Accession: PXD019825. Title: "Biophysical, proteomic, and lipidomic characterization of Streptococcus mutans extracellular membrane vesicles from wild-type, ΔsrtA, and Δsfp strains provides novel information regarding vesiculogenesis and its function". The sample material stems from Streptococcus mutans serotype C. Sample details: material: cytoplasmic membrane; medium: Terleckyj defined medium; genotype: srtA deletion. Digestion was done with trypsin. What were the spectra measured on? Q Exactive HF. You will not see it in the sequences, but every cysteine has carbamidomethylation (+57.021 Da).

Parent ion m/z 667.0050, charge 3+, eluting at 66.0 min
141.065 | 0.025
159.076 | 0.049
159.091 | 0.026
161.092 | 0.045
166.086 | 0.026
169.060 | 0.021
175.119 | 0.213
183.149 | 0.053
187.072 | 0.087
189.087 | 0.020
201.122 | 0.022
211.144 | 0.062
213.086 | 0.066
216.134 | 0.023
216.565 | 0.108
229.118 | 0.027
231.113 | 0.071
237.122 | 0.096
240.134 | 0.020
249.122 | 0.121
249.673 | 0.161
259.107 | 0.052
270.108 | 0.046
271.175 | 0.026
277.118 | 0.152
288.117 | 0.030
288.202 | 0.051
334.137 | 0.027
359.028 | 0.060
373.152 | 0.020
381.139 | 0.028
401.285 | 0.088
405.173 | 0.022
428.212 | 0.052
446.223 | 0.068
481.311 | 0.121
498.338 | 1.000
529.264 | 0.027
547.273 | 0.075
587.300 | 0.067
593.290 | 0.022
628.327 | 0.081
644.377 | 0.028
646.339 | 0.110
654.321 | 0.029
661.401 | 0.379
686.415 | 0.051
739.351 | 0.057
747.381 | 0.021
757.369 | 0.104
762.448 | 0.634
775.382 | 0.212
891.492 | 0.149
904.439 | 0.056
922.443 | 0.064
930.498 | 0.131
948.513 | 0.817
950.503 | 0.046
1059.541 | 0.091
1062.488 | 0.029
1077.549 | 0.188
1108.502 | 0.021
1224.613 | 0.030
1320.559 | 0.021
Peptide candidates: {"TSKETVEFEGETYPLIR": 0.99}
Precursor mass error: -0.7 ppm | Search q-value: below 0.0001 | Protein's organism: Streptococcus mutans | Observed mass: 1997.993 Da | Order taken from the database: T1-S2, K3-E4
Annotation: 175.119 = y1 | 288.202 = y2 | 401.285 = y3 | 498.338 = y4 | 249.673 = y4++ | 661.401 = y5 | 762.448 = y6 | 891.492 = y7 | 948.513 = y8 | 1077.549 = y9 | 1224.613 = y10 | 189.087 = b2 | 446.223 = b4 | 547.273 = b5 | 646.339 = b6 | 775.382 = b7 | 922.443 = b8 | 271.175 = y2-NH3 | 481.311 = y4-NH3 | 644.377 = y5-NH3 | 930.498 = y8-H2O | 1059.541 = y9-H2O | 428.212 = b4-H2O | 529.264 = b5-H2O | 628.327 = b6-H2O | 757.369 = b7-H2O | 904.439 = b8-H2O | 161.092 = a2 | 747.381 = a7 | 159.076 = internal EG-CO | 169.060 = internal EG-H2O | 183.149 = internal PL-CO | 187.072 = internal EG | 201.122 = internal TV | 211.144 = internal PL | 216.134 = internal SK | 229.118 = internal VE | 249.122 = internal EF-CO | 259.107 = internal EF-H2O | 270.108 = internal GET-H2O | 277.118 = internal EF | 288.117 = internal GET | 334.137 = internal FEG